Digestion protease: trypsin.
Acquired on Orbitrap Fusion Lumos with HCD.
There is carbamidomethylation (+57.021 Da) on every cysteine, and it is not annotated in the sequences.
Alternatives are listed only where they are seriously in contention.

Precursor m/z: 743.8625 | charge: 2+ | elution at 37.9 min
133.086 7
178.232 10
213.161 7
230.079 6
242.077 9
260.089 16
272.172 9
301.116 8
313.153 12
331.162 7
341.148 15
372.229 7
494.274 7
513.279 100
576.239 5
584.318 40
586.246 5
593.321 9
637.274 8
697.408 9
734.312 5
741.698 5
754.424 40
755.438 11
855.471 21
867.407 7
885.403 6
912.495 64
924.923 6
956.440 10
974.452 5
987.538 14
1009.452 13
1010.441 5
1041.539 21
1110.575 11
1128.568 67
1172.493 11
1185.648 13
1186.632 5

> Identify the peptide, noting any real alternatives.
GDSVSQ(+0.98)GTGLAPGSPR - confident

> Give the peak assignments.
513.279 = y5+, 1128.568 = y12+, 912.495 = y10+, 754.424 = y8+, 584.318 = y6+, 855.471 = y9+, 1041.539 = y11+, 260.089 = b3+, 341.148 = b4-H2O+, 313.153 = internal APGS, 1110.575 = y12-H2O+, 956.440 = b11-H2O+, 242.077 = b3-H2O+, 697.408 = y7+, 272.172 = y2+, 885.403 = b10-H2O+, 974.452 = b11+

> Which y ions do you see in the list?
y2, y5, y6, y7, y8, y9, y10, y11 and y12.

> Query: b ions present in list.
b3 and b11.

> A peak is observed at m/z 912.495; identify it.
m/z 912.495 is labelled y10+, which refers to the last 10 residues (GTGLAPGSPR), charge 1+.

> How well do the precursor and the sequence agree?
The error is +3.0 ppm relative to the theoretical m/z of 743.8603.